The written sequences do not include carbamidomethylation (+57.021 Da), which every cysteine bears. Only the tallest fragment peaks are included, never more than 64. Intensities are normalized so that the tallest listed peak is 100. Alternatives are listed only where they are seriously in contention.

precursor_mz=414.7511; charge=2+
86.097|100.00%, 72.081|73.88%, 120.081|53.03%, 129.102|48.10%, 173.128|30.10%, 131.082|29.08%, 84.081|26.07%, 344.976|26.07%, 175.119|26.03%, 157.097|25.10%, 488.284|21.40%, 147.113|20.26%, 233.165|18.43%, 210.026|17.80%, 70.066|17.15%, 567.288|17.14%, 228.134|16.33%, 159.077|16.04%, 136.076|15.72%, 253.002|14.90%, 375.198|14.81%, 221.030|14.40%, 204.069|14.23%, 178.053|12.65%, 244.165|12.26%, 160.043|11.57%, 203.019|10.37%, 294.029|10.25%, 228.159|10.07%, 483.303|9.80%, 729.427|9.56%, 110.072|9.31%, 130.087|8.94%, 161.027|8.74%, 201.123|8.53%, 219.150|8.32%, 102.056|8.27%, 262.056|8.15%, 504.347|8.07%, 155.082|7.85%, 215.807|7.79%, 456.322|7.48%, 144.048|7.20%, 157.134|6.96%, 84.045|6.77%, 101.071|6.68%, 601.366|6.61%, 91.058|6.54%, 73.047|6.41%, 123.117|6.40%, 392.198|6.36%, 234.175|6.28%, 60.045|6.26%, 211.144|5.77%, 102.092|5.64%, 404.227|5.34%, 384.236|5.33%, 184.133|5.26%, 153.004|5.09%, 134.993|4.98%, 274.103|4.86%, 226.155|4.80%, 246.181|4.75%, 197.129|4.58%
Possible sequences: {"VGALIAER": 0.99}
Mods: none
Theoretical neutral mass: 827.4865 Da
Explained intensity: 37%
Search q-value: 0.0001
Precursor neutral mass: 827.488 Da
Order not fixed by the main ion series: A6-E7
Assignments: 86.097 imm. L/I, 72.081 imm. V, 129.102 a2, 175.119 y1, 157.097 b2, 488.284 y4, 228.134 b3, 375.198 y3, 729.427 y7, 102.056 imm. E, 84.045 imm. E-H2O, 601.366 y5

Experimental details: Protease for the digest: trypsin. The fragmentation method was HCD, and the measurements were made on Q Exactive HF-X.